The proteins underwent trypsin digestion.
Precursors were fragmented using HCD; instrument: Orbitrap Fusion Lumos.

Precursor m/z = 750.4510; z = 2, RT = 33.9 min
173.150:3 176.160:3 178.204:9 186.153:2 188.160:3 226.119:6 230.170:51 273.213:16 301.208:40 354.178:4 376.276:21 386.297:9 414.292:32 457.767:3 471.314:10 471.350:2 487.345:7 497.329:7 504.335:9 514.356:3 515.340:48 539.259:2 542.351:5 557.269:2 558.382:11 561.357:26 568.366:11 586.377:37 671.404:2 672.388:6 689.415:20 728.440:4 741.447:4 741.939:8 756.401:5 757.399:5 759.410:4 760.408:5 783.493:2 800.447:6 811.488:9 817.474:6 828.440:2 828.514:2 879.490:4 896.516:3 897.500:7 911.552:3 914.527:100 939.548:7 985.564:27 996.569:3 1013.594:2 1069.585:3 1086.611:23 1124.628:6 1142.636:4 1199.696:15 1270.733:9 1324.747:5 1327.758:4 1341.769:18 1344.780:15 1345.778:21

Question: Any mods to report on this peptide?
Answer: Yes, the peptide is modified: a TMT 6/10/11-plex tag on the N-terminus and a TMT 6/10/11-plex tag on K10.

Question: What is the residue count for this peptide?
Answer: It has 10 residues.

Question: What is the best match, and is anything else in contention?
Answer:
- [+229.1629]-ALTAPQQGQK[+229.1629] (0.99)

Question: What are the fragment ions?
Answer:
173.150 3 none
176.160 3 none
178.204 9 none
186.153 2 none
188.160 3 none
226.119 6 internal PQ
230.170 51 tag ion
273.213 16 a1
301.208 40 b1
354.178 4 internal PQQ
376.276 21 y1
386.297 9 a2
414.292 32 b2
457.767 3 y6^2+
471.314 10 none
471.350 2 none
487.345 7 a3
497.329 7 b3-18
504.335 9 y2
514.356 3 none
515.340 48 b3
539.259 2 internal PQQGQ
542.351 5 none
557.269 2 none
558.382 11 a4
561.357 26 y3
568.366 11 b4-18
586.377 37 b4
671.404 2 y4-18
672.388 6 y4-17
689.415 20 y4
728.440 4 none
741.447 4 precursor-18^2+
741.939 8 precursor-17^2+
756.401 5 none
757.399 5 none
759.410 4 none
760.408 5 none
783.493 2 a6
800.447 6 y5-17
811.488 9 b6
817.474 6 y5
828.440 2 none
828.514 2 none
879.490 4 none
896.516 3 none
897.500 7 y6-17
911.552 3 a7
914.527 100 y6
939.548 7 b7
985.564 27 y7
996.569 3 b8
1013.594 2 none
1069.585 3 y8-17
1086.611 23 y8
1124.628 6 b9
1142.636 4 none
1199.696 15 y9
1270.733 9 none
1324.747 5 none
1327.758 4 none
1341.769 18 none
1344.780 15 none
1345.778 21 none